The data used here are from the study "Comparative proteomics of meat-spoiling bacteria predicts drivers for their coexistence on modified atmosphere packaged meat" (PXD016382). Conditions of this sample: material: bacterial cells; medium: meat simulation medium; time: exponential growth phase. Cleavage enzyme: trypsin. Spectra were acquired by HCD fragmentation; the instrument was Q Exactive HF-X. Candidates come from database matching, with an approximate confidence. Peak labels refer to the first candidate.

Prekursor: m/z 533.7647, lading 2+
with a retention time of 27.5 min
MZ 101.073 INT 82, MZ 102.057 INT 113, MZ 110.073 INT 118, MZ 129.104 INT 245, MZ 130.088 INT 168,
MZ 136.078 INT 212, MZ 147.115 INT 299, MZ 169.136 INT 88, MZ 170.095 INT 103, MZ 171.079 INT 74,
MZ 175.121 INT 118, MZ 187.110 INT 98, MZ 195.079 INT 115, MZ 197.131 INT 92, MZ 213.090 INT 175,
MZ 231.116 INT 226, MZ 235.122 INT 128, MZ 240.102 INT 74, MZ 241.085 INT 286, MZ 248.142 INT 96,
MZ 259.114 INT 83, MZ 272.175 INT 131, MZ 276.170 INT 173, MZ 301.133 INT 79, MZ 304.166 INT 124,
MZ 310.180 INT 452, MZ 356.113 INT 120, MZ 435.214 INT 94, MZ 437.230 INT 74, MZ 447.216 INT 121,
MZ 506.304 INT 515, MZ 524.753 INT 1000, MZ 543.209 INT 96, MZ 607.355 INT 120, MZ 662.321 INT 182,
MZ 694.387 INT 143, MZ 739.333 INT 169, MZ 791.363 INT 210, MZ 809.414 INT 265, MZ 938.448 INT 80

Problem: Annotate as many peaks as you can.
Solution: y1 147.115, y2 310.180, y4 506.304, y5 607.355, y6 694.387, y7 809.414, y1-H2O 129.104, y1-NH3 130.088, b2-H2O 240.102, b2-NH3 241.085, b3-NH3 356.113, b5-H2O 543.209, b7-H2O 739.333, a1 101.073, p-H2O++ 524.753, int(PV-CO) 169.136, int(PV) 197.131, imm(E) 102.057, imm(Y) 136.078

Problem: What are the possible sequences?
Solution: QEDSTPVYK - confident

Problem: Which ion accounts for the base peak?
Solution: m/z 524.753 is assigned as p-H2O++, that is, the whole peptide after loss of water.

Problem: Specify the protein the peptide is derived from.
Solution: Beta-glucoside-specific PTS transporter subunit IIABC (KIJ07_00775, A0ABS7V0S7, Leuconostoc gelidum), residues 614 to 622.

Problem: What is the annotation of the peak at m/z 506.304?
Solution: Ion y4 is the peak at m/z 506.304: the last 4 residues (PVYK), charge 1+.

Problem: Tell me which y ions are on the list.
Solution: y1, y2, y4, y5, y6 and y7.